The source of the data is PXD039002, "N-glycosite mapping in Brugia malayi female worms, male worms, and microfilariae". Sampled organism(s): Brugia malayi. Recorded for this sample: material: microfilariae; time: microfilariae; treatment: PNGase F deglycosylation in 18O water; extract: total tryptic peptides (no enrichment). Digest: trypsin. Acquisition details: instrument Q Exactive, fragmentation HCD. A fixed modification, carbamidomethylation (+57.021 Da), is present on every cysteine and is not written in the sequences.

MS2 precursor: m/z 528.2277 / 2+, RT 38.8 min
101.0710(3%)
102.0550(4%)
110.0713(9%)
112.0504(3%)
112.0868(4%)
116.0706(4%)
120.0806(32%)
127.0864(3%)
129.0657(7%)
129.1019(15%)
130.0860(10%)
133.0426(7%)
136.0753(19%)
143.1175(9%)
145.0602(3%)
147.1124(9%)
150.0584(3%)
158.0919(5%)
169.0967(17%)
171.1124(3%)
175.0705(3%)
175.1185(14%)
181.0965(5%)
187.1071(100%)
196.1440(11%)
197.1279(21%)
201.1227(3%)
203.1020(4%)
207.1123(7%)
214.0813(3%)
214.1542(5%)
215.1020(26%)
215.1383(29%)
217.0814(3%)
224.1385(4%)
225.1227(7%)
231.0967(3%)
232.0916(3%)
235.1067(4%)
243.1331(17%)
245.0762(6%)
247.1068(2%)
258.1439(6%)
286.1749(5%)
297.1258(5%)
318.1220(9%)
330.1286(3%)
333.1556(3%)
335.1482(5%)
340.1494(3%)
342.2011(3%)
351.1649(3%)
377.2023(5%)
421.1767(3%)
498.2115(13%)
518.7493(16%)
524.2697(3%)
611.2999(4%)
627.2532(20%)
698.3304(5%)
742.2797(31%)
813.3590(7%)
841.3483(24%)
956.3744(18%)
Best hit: VDVDEYCR - secure
Molecular formula: C43H66N12O17S; Monoisotopic mass: 1054.4390 Da; Intensity explained: 50%; Cleavages seen: 7 of 7; Measured neutral mass: 1054.441 Da; Residues whose order the peaks leave open: none
Annotation:
* 102.06 = imm. E
* 112.09 = imm. R-NH3
* 133.04 = imm. C(cam)
* 136.08 = imm. Y
* 158.09 = y(1)-NH3
* 175.12 = y(1)
* 187.11 = a(2)
* 215.10 = b(2)
* 217.08 = internal DE-CO
* 245.08 = internal DE
* 286.17 = a(3)
* 318.12 = y(2)-NH3
* 330.13 = internal DVD
* 335.15 = y(2)
* 421.18 = y(6) 2+
* 498.21 = y(3)
* 627.25 = y(4)
* 742.28 = y(5)
* 841.35 = y(6)
* 956.37 = y(7)
Apparently also in the isolation window: QLDSSFTEK (2+), giving y(1) 147.11, y(3) 377.20, y(4) 524.27, y(5) 611.30, y(6) 698.33, y(7) 813.36